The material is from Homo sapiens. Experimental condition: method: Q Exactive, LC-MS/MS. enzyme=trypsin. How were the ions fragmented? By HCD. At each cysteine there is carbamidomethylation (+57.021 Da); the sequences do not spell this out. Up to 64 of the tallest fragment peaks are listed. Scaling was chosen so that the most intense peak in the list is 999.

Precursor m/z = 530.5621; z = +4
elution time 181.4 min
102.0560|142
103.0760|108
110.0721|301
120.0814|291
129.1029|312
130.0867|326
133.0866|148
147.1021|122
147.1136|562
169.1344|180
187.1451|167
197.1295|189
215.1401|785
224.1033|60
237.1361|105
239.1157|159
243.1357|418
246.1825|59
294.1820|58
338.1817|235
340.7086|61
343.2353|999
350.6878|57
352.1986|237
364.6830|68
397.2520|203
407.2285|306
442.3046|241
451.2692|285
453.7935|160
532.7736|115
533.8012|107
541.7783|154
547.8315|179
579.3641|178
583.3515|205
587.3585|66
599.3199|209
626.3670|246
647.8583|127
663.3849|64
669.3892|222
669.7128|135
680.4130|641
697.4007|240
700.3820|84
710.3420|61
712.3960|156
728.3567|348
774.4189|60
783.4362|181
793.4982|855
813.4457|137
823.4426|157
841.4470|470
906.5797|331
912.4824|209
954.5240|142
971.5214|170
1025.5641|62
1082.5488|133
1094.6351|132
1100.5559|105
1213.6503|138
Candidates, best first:
1. IEEARELLASTILTHVPVK (0.99)
PTMs: none; Molecular formula: C95H163N25O29; Calculated mass: 2118.2049 Da; Precursor mass error: +6.8 ppm; Intensity explained: 75%; Bonds covered: 15 of 18; From protein: DNA-directed RNA polymerase III subunit RPC2 (POLR3B, Q9NW08); Residues whose order the peaks leave open: E3-R5, S10-T11
Interpreted peaks:
343.2353 → y3
793.4982 → y7
215.1401 → a2
680.4130 → y6
147.1136 → y1
841.4470 → b7
243.1357 → b2
728.3567 → b6
906.5797 → y8
130.0867 → y1-NH3
129.1029 → y1-H2O
110.0721 → Imm-H
451.2692 → internal LTHV
626.3670 → y17³⁺
442.3046 → y4
352.1986 → internal LTH
338.1817 → internal THV
669.3892 → y18³⁺
599.3199 → b5
583.3515 → y11²⁺
397.2520 → y7²⁺
197.1295 → internal VP
169.1344 → internal VP-CO
547.8315 → y10²⁺
579.3641 → y5
453.7935 → y8²⁺
239.1157 → internal TH
823.4426 → b7-H2O
954.5240 → b8
102.0560 → Imm-E
1213.6503 → b11
813.4457 → a7
237.1361 → internal HV
364.6830 → b6²⁺
663.3849 → y6-NH3
1025.5641 → b9
340.7086 → y6²⁺
710.3420 → b6-H2O
246.1825 → y2